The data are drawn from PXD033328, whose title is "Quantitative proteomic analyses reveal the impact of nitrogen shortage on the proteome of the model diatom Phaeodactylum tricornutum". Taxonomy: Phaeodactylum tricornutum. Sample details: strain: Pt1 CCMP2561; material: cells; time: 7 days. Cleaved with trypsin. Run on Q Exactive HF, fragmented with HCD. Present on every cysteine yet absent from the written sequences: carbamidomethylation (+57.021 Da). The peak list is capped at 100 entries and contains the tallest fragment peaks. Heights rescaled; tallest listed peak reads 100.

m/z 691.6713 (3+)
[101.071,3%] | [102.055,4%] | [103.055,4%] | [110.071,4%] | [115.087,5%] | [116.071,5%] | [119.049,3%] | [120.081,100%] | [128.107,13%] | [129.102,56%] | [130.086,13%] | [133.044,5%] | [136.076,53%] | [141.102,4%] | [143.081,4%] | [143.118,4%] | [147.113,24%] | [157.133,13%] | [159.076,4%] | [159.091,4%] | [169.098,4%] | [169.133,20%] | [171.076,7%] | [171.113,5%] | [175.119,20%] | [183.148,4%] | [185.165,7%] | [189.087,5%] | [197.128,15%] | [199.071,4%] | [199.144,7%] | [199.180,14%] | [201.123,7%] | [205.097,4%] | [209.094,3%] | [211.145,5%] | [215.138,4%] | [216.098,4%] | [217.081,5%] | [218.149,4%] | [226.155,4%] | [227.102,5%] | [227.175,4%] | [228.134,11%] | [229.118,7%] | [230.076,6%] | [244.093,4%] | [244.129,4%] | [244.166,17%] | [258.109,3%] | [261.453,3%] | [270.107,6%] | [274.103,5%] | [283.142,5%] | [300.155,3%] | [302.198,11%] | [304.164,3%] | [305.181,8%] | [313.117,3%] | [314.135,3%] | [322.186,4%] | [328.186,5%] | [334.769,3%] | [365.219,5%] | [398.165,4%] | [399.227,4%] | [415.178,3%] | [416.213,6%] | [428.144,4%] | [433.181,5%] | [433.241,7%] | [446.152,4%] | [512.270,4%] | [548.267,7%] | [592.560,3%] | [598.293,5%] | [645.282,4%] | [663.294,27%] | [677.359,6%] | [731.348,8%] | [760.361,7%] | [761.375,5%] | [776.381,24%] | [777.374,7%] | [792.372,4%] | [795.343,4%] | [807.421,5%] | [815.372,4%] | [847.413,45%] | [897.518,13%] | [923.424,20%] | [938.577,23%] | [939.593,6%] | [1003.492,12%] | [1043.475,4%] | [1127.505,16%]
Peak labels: 147.11 = y1+, 218.15 = y2+, 305.18 = y3+, 433.24 = y4+, 548.27 = y5+, 663.29 = y6+, 776.38 = y7+, 847.41 = y8+, 226.16 = b2+, 760.36 = b8+, 923.42 = b9+, 1127.51 = b11+, 129.10 = y1-H2O+, 130.09 = y1-NH3+, 201.12 = y2-NH3+, 416.21 = y4-NH3+, 645.28 = y6-H2O+, 143.12 = int(VA-CO), 159.08 = int(GT), 171.11 = int(VA), 205.10 = int(FG), 216.10 = int(QS), 228.13 = int(GVA), 229.12 = int(LD), 244.09 = int(DQ), 270.11 = int(PGD), 300.16 = int(ALD), 304.16 = int(FGV), 446.15 = int(DDQS), 101.07 = imm. Q, 120.08 = imm. F, 136.08 = imm. Y
First choice: KPGDFGTGYFGVALDDQSAK
Reliability: almost certain, 99%
Theoretical neutral mass: 2071.9851 Da
Mass error: +3.4 ppm
Explained intensity: 55%
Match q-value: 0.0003
Protein match: Protein fucoxanthin chlorophyll a/c protein (Lhcf17, B7GC99)
Position in protein: 147-166
Order taken from the database: K1-P2, G3-G8, F10-G11